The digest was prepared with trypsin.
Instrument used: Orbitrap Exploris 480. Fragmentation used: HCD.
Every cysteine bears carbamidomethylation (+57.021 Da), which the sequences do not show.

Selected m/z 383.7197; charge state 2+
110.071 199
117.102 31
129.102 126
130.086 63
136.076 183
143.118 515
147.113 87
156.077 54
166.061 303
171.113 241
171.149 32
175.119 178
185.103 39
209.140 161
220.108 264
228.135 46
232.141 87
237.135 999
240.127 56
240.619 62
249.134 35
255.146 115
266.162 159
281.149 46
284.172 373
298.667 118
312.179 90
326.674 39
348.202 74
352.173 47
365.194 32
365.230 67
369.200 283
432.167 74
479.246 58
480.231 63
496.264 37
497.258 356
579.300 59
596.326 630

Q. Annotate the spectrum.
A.
175.119  y1
232.141  y2
369.200  y3
497.258  y4
249.134  y4²⁺
596.326  y5
298.667  y5²⁺
348.202  y6²⁺
171.113  b2
352.173  y3-NH3
479.246  y4-H2O
480.231  y4-NH3
240.619  y4-NH3²⁺
579.300  y5-NH3
143.118  a2
228.135  VQ internal
365.194  VQH internal
110.071  imm. H

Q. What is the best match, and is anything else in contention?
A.
1) AVVQHGR | secure, 99%

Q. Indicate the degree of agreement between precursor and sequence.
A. The error is +0.4 ppm relative to the theoretical m/z of 383.7196.